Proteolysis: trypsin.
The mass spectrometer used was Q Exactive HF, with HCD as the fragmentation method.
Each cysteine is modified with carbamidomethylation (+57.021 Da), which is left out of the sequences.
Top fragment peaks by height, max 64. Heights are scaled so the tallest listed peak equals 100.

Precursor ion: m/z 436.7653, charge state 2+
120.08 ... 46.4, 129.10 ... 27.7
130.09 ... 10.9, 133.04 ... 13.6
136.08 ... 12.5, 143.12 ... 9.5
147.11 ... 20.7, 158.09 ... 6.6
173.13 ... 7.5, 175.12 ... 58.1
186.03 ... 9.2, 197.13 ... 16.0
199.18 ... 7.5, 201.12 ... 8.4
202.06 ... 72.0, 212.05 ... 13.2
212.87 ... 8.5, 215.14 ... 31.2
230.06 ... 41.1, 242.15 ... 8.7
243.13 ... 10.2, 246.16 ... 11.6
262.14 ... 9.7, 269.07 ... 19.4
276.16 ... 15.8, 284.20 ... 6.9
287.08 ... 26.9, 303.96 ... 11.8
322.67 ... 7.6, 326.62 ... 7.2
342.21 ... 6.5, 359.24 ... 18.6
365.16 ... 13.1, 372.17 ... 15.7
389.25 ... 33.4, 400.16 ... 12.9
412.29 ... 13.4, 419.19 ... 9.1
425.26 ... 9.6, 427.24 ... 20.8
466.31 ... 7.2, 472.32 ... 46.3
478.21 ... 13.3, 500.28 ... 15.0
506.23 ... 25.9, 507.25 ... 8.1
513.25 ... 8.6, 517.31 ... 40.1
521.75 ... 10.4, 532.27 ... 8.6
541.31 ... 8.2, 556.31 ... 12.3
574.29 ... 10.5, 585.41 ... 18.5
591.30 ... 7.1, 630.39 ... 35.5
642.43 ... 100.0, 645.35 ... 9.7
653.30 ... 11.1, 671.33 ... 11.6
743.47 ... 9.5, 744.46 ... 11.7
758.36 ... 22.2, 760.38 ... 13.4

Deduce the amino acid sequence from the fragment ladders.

The precursor m/z of 436.7653 at charge 2+ translates to a neutral mass of 871.516 Da.

The y-ion series, read from the C-terminus, with a start of 19.018 (water plus a proton):
y1 175.12: +156.10 = R
y2 276.16: +101.04 = T
y3 389.25: +113.09 = L/I
y4 517.31: +128.06 = Q
y5 630.39: +113.08 = L/I
y6 743.47: +113.08 = L/I
The gap from the last y ion to the whole peptide (MH+) is 129.05, which corresponds to E

Peptide match EILQITR; calc. mass 871.513 Da. These steps cannot tell L from I.

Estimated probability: 99%
Fragment annotation: 158.09 y1-NH3, 175.12 y1, 215.14 a2, 243.13 b2, 276.16 y2, 389.25 y3, 500.28 y4-NH3, 517.31 y4, 630.39 y5, 743.47 y6